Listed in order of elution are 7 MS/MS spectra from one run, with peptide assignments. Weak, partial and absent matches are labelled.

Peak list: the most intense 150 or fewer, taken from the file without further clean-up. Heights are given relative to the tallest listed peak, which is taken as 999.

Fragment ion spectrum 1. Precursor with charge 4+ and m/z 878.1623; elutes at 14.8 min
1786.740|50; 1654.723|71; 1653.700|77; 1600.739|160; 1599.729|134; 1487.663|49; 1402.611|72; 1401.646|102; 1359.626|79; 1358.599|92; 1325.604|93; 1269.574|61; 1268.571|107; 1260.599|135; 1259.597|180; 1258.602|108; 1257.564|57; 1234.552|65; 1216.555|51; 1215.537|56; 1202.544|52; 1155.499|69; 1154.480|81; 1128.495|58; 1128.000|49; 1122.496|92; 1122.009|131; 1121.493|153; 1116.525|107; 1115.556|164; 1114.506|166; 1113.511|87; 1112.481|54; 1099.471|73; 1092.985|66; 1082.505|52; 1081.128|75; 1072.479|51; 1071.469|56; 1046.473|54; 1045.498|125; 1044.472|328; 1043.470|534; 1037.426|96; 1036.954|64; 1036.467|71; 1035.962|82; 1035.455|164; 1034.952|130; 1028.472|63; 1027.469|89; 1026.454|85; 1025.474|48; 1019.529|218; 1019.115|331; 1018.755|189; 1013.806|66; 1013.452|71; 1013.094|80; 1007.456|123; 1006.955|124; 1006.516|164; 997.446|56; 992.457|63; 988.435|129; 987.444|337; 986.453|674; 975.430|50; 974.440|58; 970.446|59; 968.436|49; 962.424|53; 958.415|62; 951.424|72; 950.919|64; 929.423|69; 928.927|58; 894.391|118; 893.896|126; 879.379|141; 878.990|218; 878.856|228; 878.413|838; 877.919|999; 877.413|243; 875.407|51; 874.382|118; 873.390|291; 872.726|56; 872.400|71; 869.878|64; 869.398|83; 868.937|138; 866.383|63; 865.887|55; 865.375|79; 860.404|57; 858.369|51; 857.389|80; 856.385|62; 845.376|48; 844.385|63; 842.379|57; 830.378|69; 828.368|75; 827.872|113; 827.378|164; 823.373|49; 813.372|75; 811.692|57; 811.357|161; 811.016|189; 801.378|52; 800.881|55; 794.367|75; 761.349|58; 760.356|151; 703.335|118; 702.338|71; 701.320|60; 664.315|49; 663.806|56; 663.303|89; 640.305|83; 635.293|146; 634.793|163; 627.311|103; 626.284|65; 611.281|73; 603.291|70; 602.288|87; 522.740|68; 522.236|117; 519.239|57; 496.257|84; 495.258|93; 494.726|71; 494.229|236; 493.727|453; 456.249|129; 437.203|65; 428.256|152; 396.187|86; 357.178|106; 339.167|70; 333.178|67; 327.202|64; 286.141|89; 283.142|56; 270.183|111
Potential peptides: none found

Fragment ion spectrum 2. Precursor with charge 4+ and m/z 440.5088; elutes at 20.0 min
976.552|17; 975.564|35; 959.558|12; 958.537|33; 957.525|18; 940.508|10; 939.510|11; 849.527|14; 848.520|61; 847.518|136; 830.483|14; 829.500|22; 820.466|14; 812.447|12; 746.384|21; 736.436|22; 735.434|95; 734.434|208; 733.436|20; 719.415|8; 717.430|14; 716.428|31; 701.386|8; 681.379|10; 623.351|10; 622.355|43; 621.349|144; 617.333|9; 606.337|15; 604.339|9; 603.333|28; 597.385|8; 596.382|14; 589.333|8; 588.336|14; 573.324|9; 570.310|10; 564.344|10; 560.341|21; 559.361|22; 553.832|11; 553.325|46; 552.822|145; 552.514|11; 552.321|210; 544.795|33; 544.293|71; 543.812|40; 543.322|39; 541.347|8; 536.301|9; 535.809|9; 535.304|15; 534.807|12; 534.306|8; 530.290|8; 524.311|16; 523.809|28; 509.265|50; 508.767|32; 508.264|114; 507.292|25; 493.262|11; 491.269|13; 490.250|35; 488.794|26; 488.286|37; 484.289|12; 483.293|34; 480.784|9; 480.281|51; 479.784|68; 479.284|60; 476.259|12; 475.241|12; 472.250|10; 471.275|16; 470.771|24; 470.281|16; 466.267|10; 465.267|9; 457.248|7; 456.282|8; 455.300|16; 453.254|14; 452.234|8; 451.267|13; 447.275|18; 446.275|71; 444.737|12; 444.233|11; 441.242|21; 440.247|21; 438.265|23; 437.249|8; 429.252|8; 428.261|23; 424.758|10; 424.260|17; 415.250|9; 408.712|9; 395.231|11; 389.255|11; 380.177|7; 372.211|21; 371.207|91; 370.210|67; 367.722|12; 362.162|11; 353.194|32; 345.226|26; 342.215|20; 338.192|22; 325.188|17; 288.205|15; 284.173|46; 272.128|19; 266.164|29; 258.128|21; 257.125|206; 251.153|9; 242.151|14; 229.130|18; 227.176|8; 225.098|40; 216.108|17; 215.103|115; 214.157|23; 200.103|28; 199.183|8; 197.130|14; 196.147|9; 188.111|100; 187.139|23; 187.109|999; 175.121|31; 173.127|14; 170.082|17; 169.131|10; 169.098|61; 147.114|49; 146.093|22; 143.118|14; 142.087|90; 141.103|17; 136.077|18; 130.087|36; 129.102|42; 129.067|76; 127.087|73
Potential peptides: unidentified

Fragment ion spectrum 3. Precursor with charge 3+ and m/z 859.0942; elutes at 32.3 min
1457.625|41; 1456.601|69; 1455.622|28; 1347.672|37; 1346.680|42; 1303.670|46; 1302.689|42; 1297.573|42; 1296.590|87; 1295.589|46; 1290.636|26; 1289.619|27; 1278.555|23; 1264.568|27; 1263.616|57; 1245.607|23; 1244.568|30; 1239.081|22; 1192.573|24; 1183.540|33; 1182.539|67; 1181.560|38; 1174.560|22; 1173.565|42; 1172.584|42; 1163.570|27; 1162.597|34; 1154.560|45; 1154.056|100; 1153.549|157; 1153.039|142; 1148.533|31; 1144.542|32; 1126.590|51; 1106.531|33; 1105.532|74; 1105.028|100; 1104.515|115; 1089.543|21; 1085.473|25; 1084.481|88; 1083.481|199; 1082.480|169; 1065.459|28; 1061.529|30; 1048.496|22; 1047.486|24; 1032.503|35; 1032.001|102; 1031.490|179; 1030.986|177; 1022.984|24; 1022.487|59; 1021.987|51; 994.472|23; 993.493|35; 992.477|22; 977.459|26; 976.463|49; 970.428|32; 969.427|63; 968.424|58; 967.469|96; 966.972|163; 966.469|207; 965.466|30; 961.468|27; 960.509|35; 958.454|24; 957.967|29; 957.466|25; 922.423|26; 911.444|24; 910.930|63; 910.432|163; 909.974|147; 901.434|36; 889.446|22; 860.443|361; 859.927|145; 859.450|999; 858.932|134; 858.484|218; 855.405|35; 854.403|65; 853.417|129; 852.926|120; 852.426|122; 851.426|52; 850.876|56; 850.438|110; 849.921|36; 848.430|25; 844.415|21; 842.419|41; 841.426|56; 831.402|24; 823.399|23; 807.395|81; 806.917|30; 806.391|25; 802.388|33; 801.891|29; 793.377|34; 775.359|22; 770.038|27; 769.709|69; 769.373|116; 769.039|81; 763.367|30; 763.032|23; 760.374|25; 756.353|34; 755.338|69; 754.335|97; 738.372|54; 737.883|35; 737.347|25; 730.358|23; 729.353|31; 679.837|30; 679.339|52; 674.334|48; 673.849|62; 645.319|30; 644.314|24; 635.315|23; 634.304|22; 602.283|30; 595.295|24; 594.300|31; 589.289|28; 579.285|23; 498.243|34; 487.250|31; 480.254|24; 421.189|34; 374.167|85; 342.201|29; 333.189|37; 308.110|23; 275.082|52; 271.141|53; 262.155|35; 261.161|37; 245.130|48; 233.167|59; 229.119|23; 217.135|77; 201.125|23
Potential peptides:
1. VGNPFELDTQQGPQVDK[Methyl]EQFER (leaning, 65%)
2. VGNPFELDTQQGPQVDKE[Methyl]QFER (doubtful, 25%)
The fragments leave the site open.
Organism: Homo sapiens
Ion assignments, taking the likeliest candidate:
m/z 271.14: b3
m/z 374.17: internal-PFE
m/z 487.25: internal-PFEL
m/z 498.24: b5-NH3
m/z 579.29: y4
m/z 602.28: internal-PFELD
m/z 644.31: b6
m/z 645.32: y10++
m/z 673.85: y11++
m/z 729.35: y12-NH3++
m/z 769.04: y19+++
m/z 769.37: y19+++ 13C
m/z 769.71: y19+++ 13C2
m/z 770.04: y19+++ 13C3
m/z 793.38: y13-NH3++
m/z 801.89: y13++
m/z 802.39: y13++ 13C
m/z 850.44: y6
m/z 852.43: y14++
m/z 852.93: y14++ 13C
m/z 853.42: p-NH3+++
m/z 854.40: b8-H2O
m/z 855.41: b8-H2O 13C
m/z 901.43: y15-NH3++
m/z 957.47: y16-H2O++
m/z 957.97: y16-H2O++ 13C
m/z 965.47: y7
m/z 966.47: y16++
m/z 966.97: y16++ 13C
m/z 967.47: y16++ 13C2
m/z 1021.99: y17-H2O++
m/z 1022.49: y17-H2O++ 13C
m/z 1022.98: y17-H2O++ 13C2
m/z 1030.99: y17++
m/z 1031.49: y17++ 13C
m/z 1032.00: y17++ 13C2
m/z 1032.50: y17++ 13C3
m/z 1047.49: y8-NH3
m/z 1048.50: y8-NH3 13C
m/z 1104.52: y18++
m/z 1144.54: y19-NH3++
m/z 1153.04: y19++
m/z 1153.55: y19++ 13C
m/z 1154.06: y19++ 13C2
m/z 1154.56: y19++ 13C3
m/z 1192.57: y9
m/z 1289.62: y10
m/z 1346.68: y11
m/z 1347.67: y11 13C

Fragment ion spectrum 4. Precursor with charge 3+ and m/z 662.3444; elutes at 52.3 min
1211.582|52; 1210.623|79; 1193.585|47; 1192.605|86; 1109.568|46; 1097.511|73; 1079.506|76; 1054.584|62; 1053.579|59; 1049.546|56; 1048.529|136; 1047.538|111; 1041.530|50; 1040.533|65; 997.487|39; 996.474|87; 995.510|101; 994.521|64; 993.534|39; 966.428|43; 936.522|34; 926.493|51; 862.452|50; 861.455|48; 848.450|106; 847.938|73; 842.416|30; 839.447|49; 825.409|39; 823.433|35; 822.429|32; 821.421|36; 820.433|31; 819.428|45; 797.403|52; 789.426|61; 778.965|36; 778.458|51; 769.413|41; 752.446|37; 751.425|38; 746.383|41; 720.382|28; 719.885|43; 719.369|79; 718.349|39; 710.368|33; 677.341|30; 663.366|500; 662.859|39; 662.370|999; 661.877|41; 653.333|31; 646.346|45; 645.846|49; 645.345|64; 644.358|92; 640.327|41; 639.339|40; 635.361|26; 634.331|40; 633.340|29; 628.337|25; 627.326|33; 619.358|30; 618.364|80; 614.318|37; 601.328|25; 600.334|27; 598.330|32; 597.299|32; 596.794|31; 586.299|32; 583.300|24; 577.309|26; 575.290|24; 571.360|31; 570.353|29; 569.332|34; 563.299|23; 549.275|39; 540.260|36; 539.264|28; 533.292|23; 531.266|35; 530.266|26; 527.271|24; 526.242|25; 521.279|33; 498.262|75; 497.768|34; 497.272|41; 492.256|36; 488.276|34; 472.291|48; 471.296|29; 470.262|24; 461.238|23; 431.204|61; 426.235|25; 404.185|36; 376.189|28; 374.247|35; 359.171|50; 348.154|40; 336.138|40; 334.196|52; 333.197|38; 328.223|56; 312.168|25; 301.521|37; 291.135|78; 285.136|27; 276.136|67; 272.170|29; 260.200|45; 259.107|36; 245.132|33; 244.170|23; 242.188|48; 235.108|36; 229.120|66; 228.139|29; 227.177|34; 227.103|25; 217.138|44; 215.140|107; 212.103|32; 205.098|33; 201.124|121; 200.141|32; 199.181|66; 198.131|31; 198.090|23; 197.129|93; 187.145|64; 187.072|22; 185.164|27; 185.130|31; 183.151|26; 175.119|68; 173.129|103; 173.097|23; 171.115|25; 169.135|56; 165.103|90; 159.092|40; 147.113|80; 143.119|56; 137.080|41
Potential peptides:
1. [Formyl]-VYGTVFHINHGNPFNLK (doubtful, 35%)
Ion assignments:
m/z 147.11: y1
m/z 242.19: y2-H2O
m/z 260.20: y2
m/z 291.14: b2
m/z 348.15: b3
m/z 374.25: y3
m/z 530.27: b9++
m/z 577.31: y10++
m/z 601.33: y5-NH3
m/z 618.36: y5
m/z 677.34: b6-H2O
m/z 719.37: y12++
m/z 789.43: y7
m/z 819.43: y14++
m/z 839.45: y15-NH3++
m/z 847.94: y15++
m/z 926.49: y8
m/z 1040.53: y9
m/z 1041.53: y9 13C

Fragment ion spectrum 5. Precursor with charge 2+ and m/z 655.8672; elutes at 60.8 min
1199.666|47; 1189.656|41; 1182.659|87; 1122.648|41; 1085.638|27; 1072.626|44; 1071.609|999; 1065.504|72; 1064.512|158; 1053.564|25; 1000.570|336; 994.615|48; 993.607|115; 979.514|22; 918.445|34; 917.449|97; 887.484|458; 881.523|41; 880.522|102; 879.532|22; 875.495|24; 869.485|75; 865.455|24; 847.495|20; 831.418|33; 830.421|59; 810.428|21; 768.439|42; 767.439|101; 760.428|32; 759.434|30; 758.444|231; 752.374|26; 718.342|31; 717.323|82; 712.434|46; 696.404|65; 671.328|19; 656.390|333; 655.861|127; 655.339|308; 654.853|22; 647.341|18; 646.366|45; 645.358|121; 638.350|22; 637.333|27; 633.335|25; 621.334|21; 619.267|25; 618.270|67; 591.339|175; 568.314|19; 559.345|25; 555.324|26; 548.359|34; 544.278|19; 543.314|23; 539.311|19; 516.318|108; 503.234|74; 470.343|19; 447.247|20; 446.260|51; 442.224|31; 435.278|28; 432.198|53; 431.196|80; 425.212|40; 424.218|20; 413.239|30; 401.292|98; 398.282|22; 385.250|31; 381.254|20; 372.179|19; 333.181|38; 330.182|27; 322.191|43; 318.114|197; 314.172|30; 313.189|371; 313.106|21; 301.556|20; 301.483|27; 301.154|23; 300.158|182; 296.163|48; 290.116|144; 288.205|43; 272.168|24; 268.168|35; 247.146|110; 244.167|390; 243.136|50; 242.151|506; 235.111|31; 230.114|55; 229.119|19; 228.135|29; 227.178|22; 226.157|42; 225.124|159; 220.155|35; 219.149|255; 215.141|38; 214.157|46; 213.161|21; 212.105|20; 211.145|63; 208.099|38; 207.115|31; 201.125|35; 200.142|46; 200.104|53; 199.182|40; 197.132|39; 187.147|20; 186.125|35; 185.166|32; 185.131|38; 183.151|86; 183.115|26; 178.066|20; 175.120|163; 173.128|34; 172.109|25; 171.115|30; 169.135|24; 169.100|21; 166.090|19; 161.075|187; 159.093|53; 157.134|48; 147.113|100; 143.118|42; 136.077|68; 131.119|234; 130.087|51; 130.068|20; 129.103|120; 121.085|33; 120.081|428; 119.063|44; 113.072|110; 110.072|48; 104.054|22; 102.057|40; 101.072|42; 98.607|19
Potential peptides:
1. [Carbamidomethyl]-MELLAHLLGEK (doubtful, 35%)
2. M[Carbamidomethyl]ELLAHLLGEK (doubtful, 5%)
The fragments leave the site open.
Ion assignments, taking the likeliest candidate:
m/z 104.05: imm M
m/z 110.07: imm H
m/z 129.10: y1-H2O
m/z 130.09: y1-NH3
m/z 147.11: y1
m/z 161.08: a1
m/z 290.12: a2
m/z 318.11: b2
m/z 431.20: b3
m/z 446.26: y4
m/z 544.28: b4
m/z 559.35: y5
m/z 647.34: p-NH3++
m/z 655.86: p++
m/z 696.40: y6
m/z 752.37: b6
m/z 767.44: y7
m/z 768.44: y7 13C
m/z 865.46: b7
m/z 880.52: y8
m/z 881.52: y8 13C
m/z 993.61: y9
m/z 994.62: y9 13C
m/z 1122.65: y10

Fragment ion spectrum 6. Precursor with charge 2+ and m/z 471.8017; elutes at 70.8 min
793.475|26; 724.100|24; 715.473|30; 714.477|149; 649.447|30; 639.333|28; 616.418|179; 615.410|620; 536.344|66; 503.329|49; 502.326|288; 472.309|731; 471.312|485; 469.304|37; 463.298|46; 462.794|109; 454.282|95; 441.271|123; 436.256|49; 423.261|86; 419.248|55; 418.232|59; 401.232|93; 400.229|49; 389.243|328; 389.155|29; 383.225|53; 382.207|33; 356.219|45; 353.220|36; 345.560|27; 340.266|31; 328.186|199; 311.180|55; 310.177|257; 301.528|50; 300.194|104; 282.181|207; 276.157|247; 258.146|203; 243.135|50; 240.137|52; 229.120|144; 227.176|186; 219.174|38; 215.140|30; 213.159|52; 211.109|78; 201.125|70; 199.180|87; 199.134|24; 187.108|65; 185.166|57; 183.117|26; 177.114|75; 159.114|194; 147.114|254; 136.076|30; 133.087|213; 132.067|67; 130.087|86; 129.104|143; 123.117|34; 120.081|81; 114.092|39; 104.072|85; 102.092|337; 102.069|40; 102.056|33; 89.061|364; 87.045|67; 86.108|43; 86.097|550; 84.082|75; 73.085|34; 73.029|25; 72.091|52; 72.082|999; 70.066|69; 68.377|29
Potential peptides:
1. [Formyl]-LSVLLLEK (fairly confident, 90%)
Mods: formylation on the N-terminus | Chemical formula: C44H79N9O13 | Theoretical neutral mass: 941.5797 Da | Organism: Homo sapiens | Residues the ladder does not order: L1-S2
Ion assignments:
m/z 72.08: imm V
m/z 73.09: imm V 13C
m/z 84.08: imm K-NH3
m/z 86.10: imm L/I
m/z 102.06: imm E
m/z 114.09: a1
m/z 129.10: y1-H2O
m/z 130.09: y1-NH3
m/z 147.11: y1
m/z 159.11: internal-SV-CO
m/z 185.17: internal-VL-CO
m/z 187.11: internal-SV
m/z 199.18: internal-LL-CO
m/z 201.13: a2
m/z 211.11: b2-H2O
m/z 213.16: internal-VL
m/z 215.14: internal-LE-CO
m/z 227.18: internal-LL
m/z 229.12: b2
m/z 243.14: internal-LE
m/z 258.15: y2-H2O
m/z 276.16: y2
m/z 300.19: a3
m/z 310.18: b3-H2O
m/z 311.18: b3-H2O 13C
m/z 328.19: b3
m/z 356.22: internal-LLE
m/z 389.24: y3
m/z 423.26: b4-H2O
m/z 441.27: b4
m/z 462.79: p-H2O++
m/z 463.30: p-H2O++ 13C
m/z 469.30: internal-LLLE
m/z 502.33: y4
m/z 503.33: y4 13C
m/z 536.34: b5-H2O
m/z 615.41: y5
m/z 616.42: y5 13C
m/z 714.48: y6

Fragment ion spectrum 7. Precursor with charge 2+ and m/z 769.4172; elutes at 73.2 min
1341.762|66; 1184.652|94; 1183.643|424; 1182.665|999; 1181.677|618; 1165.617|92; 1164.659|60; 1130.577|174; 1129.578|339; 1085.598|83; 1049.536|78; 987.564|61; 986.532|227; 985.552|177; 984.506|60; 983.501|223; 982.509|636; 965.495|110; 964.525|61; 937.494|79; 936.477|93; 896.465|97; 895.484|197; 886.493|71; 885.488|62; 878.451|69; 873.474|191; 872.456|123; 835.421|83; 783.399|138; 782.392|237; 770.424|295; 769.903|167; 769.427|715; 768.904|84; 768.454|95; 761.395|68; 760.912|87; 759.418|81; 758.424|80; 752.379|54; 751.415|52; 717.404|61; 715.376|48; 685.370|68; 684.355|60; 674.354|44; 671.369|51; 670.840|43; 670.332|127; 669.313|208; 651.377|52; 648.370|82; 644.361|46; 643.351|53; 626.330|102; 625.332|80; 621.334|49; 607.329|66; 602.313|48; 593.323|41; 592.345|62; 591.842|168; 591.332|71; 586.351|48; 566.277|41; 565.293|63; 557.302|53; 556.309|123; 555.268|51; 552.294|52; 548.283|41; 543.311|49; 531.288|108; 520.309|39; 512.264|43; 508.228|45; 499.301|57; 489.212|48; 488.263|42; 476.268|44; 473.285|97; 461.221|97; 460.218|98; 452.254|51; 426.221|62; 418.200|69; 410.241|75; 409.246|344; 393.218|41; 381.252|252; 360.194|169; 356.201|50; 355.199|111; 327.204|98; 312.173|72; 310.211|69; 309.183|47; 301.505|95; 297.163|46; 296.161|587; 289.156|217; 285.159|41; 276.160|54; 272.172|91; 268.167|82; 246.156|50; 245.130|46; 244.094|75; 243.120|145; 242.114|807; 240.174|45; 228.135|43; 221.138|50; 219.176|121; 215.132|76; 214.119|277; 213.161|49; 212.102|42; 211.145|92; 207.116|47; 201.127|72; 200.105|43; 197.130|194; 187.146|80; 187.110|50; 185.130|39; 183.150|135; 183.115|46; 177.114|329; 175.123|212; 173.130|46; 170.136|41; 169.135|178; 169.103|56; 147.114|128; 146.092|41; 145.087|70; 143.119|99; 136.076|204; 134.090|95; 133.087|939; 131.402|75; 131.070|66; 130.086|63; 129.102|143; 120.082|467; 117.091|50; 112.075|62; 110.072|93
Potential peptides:
1. [Formyl]-LGPLFSLLNENHR (leaning, 80%)
Ion assignments:
m/z 110.07: imm H
m/z 120.08: imm F
m/z 268.17: a3
m/z 296.16: b3
m/z 297.16: b3 13C
m/z 312.17: y2
m/z 381.25: a4
m/z 409.25: b4
m/z 426.22: y3
m/z 555.27: y4
m/z 556.31: b5
m/z 565.29: y9++
m/z 625.33: b6-H2O
m/z 643.35: b6
m/z 669.31: y5
m/z 760.91: p-NH3++
m/z 782.39: y6
m/z 783.40: y6 13C
m/z 878.45: y7-NH3
m/z 895.48: y7
m/z 965.50: y8-NH3
m/z 982.51: y8
m/z 1129.58: y9
m/z 1130.58: y9 13C

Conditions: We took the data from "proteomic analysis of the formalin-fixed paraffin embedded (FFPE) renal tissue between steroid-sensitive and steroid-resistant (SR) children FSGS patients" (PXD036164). The biological material was derived from Homo sapiens. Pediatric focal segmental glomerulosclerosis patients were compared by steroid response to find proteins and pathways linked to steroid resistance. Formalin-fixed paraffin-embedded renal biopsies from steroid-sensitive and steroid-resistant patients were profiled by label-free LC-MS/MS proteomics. FFPE sections deparaffinized (xylene, ethanol series), lysed/reduced/alkylated at 99°C, trypsin digested, C18 desalted; EASY-nLC 1200 C18 75 min gradient on Q Exactive HF-X, DDA, HCD. The proteins had been digested by trypsin. Which fragmentation method? HCD.